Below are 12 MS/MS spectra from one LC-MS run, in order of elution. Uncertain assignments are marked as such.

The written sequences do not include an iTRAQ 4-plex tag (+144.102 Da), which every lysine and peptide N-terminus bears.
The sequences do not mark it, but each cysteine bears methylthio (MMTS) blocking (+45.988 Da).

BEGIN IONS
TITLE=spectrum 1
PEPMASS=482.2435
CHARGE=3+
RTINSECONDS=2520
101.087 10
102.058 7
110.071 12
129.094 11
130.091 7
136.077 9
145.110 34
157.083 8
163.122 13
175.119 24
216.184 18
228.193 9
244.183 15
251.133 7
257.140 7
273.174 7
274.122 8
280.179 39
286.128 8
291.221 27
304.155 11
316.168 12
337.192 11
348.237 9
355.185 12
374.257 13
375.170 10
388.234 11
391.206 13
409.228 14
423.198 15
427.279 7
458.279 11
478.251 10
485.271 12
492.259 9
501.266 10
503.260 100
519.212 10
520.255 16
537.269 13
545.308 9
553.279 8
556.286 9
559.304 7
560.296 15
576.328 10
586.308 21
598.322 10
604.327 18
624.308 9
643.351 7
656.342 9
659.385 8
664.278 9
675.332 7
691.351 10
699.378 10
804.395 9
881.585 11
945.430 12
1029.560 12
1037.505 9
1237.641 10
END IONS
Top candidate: unassigned

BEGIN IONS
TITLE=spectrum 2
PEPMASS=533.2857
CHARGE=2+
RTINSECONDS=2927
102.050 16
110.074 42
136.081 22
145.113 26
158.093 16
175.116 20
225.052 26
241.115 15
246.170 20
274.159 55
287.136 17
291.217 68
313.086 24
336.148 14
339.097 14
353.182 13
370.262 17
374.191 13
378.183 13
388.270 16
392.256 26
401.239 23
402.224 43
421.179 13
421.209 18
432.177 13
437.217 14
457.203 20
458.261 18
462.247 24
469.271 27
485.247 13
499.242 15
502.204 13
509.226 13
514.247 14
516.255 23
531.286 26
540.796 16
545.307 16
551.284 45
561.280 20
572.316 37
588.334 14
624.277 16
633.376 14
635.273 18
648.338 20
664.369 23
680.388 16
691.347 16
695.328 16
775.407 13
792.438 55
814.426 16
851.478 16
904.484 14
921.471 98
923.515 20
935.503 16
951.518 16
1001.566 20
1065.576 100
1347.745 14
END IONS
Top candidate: EQLGFTAR 85%
Protein: DNA ligase (ligA, B5EP61)
Assignments: 158.093 = y1-NH3+, 175.116 = y1+, 551.284 = y5+, 572.316 = b4+, 664.369 = y6+, 775.407 = y7-NH3+, 792.438 = y7+

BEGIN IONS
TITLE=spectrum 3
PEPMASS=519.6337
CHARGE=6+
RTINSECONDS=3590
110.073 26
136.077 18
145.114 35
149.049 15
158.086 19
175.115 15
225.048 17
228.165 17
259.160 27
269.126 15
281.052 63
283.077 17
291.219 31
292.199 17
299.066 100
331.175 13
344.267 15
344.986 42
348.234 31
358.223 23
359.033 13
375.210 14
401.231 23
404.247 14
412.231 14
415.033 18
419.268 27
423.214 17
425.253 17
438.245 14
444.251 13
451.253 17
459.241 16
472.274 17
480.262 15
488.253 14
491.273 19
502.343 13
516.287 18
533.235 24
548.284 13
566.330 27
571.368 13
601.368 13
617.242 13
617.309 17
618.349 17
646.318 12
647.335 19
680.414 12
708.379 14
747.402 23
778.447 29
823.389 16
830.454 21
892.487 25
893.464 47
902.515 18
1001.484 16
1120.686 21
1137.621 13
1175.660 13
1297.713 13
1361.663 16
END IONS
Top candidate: unknown

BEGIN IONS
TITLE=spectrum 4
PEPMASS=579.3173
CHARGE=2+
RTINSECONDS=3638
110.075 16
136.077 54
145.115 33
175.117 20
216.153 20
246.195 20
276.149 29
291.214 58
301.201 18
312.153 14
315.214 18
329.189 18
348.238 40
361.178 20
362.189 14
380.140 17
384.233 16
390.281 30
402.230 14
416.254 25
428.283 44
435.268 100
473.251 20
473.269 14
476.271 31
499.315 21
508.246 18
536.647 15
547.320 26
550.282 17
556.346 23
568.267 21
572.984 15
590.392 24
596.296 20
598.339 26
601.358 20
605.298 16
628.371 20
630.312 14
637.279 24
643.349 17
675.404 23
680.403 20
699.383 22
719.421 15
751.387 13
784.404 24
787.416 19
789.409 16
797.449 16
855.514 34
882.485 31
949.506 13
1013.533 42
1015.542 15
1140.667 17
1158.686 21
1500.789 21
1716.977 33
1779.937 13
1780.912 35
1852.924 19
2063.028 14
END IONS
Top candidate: MYESIVK 60%
Assignments: 136.077 = immonium Y, 276.149 = b1+, 291.214 = y1+, 390.281 = y2+, 590.392 = y4+, 637.279 = b4-H2O+

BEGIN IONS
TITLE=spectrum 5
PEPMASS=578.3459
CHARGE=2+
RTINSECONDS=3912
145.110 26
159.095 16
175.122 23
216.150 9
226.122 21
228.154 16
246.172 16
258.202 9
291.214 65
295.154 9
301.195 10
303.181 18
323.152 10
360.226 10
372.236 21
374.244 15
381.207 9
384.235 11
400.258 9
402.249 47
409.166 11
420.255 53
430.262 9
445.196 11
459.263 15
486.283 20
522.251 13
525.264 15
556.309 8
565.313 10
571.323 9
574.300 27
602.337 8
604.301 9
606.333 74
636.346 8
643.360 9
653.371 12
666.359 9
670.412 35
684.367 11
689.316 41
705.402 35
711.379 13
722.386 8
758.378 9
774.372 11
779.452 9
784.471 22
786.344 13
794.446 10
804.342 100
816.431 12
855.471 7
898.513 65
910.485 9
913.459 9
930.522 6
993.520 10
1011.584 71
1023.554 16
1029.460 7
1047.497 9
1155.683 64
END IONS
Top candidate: INNPTILAR 60%
Assignments: 145.110 = cleaved tag, 175.122 = y1+, 228.154 = y4-NH3++, 372.236 = b2+, 486.283 = b3+, 565.313 = b4-H2O+, 666.359 = b5-H2O+, 670.412 = y6+, 684.367 = b5+, 779.452 = b6-H2O+, 784.471 = y7+, 898.513 = y8+

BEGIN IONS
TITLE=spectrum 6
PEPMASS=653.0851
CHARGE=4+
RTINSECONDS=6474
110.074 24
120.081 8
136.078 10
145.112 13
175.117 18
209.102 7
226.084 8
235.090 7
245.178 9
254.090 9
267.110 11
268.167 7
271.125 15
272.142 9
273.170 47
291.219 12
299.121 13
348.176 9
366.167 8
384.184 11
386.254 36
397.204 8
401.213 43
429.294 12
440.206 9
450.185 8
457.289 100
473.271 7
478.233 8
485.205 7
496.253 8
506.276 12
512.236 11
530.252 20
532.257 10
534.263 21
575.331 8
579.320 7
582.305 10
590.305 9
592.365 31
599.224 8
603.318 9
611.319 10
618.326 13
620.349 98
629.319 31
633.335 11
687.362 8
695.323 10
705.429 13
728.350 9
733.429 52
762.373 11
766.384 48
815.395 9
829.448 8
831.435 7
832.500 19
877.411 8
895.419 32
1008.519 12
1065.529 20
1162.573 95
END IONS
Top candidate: not identified

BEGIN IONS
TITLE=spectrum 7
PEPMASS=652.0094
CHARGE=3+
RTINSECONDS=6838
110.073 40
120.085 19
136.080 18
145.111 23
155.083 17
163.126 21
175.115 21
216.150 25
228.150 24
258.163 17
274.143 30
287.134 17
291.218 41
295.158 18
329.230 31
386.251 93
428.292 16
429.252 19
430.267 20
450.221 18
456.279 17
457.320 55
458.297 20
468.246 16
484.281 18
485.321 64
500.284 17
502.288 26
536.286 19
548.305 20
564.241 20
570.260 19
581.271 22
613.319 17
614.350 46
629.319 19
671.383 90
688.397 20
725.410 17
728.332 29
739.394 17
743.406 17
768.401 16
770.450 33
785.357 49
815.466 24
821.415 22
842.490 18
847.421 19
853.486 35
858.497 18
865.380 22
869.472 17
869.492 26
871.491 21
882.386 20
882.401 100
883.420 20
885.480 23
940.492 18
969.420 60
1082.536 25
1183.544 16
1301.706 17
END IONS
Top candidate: none found

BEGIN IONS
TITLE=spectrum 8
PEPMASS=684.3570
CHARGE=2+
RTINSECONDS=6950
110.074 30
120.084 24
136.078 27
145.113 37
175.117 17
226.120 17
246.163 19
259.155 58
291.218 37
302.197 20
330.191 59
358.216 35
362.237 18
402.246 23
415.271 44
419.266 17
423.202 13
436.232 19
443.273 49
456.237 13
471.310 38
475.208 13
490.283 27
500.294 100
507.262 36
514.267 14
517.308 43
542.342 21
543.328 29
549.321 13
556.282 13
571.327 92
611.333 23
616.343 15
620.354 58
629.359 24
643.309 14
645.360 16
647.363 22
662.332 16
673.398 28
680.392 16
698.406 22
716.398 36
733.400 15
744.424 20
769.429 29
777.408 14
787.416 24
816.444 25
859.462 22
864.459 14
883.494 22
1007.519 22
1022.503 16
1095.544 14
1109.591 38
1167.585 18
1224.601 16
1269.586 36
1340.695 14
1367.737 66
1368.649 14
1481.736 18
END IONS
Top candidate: unidentified

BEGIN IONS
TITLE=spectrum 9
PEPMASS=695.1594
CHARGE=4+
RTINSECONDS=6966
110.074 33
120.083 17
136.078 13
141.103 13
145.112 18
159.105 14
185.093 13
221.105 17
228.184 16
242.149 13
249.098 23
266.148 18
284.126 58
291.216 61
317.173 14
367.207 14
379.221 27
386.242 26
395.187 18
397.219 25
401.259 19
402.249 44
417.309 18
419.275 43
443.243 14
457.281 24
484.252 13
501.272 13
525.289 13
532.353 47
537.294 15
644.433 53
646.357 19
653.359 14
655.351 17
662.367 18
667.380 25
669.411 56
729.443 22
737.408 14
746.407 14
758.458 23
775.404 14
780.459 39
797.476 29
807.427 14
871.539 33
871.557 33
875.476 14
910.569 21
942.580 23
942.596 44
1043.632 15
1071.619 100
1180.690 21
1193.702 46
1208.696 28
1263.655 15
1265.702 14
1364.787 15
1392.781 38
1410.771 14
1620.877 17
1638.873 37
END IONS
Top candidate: QVLTAVSVGEVDILIGTHRLLQK 40%
Assignments: 110.074 = immonium H, 291.216 = y1+, 402.249 = y2-NH3+, 419.275 = y2+, 532.353 = y3+, 942.580 = b8+

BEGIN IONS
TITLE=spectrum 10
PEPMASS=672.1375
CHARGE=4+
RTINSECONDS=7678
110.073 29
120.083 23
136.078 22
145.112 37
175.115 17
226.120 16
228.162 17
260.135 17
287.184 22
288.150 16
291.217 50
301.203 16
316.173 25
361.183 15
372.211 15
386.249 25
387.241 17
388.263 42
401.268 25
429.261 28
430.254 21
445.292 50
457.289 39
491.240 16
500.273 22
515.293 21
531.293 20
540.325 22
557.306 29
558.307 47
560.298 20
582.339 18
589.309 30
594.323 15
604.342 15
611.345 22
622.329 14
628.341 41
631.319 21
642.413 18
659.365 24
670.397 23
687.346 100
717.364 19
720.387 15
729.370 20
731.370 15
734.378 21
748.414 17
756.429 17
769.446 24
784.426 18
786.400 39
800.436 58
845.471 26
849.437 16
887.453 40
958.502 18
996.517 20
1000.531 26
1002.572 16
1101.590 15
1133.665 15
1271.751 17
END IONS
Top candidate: AAVAFEAGKPLVIETVQLDGPK 85%
Protein: S-(hydroxymethyl)glutathione dehydrogenase (DN052_04160, A0A2W1K6C7)
Assignments: 120.083 = immonium F, 287.184 = b2+, 291.217 = y1+, 386.249 = b3+, 388.263 = y2+, 445.292 = y3+, 457.289 = b4+, 557.306 = y9-NH3++, 784.426 = y6-NH3+, 1133.665 = b9+

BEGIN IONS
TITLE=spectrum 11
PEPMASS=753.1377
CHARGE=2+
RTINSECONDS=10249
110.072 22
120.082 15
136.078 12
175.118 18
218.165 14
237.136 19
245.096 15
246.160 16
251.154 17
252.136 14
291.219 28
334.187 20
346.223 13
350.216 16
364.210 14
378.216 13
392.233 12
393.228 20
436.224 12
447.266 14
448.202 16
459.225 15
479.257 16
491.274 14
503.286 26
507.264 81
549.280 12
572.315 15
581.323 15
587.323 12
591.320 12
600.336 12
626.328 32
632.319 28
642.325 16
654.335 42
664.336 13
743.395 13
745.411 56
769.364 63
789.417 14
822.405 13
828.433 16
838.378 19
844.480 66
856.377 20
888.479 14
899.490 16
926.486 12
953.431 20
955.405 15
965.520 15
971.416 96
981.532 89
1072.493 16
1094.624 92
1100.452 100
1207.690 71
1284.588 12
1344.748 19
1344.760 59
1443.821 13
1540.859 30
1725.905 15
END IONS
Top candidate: no reliable match

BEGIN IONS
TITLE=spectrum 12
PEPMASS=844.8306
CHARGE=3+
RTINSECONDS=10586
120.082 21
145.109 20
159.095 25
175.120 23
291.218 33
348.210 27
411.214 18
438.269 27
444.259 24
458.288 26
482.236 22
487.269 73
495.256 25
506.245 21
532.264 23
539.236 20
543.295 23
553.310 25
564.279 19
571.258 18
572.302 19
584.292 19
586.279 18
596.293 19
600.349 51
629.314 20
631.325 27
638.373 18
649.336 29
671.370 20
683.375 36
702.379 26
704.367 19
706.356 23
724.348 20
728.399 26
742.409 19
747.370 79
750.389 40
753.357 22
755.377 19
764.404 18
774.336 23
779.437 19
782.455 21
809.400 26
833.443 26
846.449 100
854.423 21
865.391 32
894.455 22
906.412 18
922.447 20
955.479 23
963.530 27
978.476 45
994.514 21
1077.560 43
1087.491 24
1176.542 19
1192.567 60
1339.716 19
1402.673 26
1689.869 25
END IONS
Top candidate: no confident match

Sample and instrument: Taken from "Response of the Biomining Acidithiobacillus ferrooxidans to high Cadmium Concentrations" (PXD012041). Sample organism: Acidithiobacillus ferrooxidans ATCC 53993. Sample conditions: strain: ATCC 53993; material: cells; itraq mix: control (114), adapted to 100 mM CdSO4 (115), 60 min shock in 75 mM CdSO4 (116). Proteolytic enzyme: trypsin. The experiment used TripleTOF 5600 as its mass spectrometer.